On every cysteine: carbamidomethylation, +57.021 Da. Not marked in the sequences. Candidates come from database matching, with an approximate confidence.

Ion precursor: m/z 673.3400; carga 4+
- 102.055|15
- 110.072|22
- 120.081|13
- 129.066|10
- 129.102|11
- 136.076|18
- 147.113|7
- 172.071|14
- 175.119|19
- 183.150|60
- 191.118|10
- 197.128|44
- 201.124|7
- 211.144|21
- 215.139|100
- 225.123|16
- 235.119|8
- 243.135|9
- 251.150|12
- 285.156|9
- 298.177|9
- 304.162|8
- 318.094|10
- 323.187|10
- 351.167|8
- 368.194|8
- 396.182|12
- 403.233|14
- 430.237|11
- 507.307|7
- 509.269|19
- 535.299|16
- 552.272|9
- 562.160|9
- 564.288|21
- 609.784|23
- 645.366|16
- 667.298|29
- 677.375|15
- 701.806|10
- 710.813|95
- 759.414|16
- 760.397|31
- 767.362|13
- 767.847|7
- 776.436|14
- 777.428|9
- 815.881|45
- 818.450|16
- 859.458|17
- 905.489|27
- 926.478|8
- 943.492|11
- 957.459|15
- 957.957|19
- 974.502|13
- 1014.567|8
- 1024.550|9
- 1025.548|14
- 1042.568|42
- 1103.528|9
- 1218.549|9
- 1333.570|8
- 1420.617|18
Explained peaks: y1 (175.119), y2 (304.162), y3 (403.233), y5 (645.366), y5^2 (323.187), y6 (760.397), y7 (859.458), y7^2 (430.237), y8 (974.502), y9 (1103.528), y9^2 (552.272), y10 (1218.549), y10^2 (609.784), y11 (1333.570), y11^2 (667.298), y12 (1420.617), y12^2 (710.813), y13^2 (767.362), y14^2 (815.881), y17^2 (957.459), b2 (243.135), b7 (777.428), y12-H2O^2 (701.806), b2-H2O (225.123), b4-H2O (396.182), b5-H2O (509.269), b7-H2O (759.414), b9-H2O (943.492), b10-H2O (1042.568), a1 (102.055), a2 (215.139), internal GN (172.071), internal PI-CO (183.150), internal VP (197.128), internal IS (201.124), internal PI (211.144), internal HP (235.119), internal LH (251.150), internal IGN (285.156), internal PIS (298.177), internal SN(deam)D (318.094), imm. H (110.072), y17^2 M+1 (957.957)
Candidate: EIGNLLHPSVPISN(deam)DEDVDNKVER, probability 0.99
Mods: deamidation on N14
Molecular formula: C114H184N32O43
Calculated mass: 2689.3195 Da
Mass error: +4.2 ppm
Backbone bonds with an ion: 15 of 23
Source protein: Serine--tRNA ligase, cytoplasmic (SARS1, P49591)
Position in protein: 134-157
Organism: Homo sapiens
Measured neutral mass: 2689.331 Da
Residues whose order the peaks leave open: E1-I2, G3-H7, P8-V10, N20-K21

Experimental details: The sample originates from Homo sapiens. The sample: strain: MCF7; material: cell line. Digested with trypsin. Peptide fragmentation: HCD.